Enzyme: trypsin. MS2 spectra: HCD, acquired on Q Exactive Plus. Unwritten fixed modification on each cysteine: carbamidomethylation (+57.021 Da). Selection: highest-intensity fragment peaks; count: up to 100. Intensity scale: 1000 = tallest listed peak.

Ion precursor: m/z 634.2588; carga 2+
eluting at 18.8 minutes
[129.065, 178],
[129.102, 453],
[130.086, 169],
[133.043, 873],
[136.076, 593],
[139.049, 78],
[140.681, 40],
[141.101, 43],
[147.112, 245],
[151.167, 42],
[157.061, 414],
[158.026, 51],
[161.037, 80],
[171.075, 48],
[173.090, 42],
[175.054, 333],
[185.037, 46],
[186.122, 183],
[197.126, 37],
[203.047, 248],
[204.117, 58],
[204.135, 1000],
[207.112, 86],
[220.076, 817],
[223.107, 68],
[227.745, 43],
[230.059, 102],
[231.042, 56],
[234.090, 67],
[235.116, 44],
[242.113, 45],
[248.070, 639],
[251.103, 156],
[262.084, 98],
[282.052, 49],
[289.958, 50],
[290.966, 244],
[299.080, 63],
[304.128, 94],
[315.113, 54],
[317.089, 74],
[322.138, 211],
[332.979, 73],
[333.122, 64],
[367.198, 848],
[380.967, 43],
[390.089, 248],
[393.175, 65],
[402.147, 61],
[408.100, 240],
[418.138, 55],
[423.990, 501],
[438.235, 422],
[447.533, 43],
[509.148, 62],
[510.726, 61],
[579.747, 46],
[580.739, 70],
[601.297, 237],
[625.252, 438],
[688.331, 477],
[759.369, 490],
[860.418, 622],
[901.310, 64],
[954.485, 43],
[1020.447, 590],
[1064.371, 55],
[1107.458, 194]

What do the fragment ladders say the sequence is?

The neutral mass is 1266.503 Da for the 2+ precursor at m/z 634.2588.

Beginning at water plus a proton (19.018), read the y ions from the C-terminus:
y1 147.112: +128.094 = K
y2 204.135: +57.023 = G
y3 367.198: +163.063 = Y
y4 438.235: +71.037 = A
y5 601.297: +163.062 = Y
y6 688.331: +87.034 = S
y7 759.369: +71.038 = A
y8 860.418: +101.049 = T
y9 1020.447: +160.029 = C(+57.02)
Remaining mass between the last y ion and MH+: 247.06 = perhaps C(+57.02) + S (order unknown)

With a proton (1.007) as the starting point, the b ladder from the N-terminus reads:
b2 248.070: +247.063 = perhaps C(+57.02) + S (order unknown)
b3 408.100: +160.030 = C(+57.02)
b4 509.148: +101.048 = T
b 901.310: +392.162 = an unread stretch
b 1064.371: +163.061 = Y
Last b -> MH+ - H2O (whole peptide): 185.13 = perhaps G + K (order unknown)

Sequence with mass gaps: <247.063>CTASYAYGK.

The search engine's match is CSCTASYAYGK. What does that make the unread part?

Gap 247.063 -> C(cam)S (247.063)
Whole peptide: calculated 1266.501 Da, measured 1266.503.

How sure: confident, 99%
Peak identities: 129.102 y1-18, 130.086 y1-17, 133.043 a1, 136.076 immonium Y, 147.112 y1, 186.122 y2-18, 204.135 y2, 220.076 a2, 223.107 int. SY-28, 230.059 b2-18, 234.090 int. CT-28, 248.070 b2, 251.103 int. SY, 262.084 int. CT, 304.128 int. ASY-18, 315.113 int. CTA-18, 322.138 int. ASY, 333.122 int. CTA, 367.198 y3, 390.089 b3-18, 393.175 int. ASYA, 408.100 b3, 438.235 y4, 509.148 b4, 510.726 y9(2+), 601.297 y5, 625.252 precursor-18(2+), 688.331 y6, 759.369 y7, 860.418 y8, 901.310 b8, 1020.447 y9, 1064.371 b9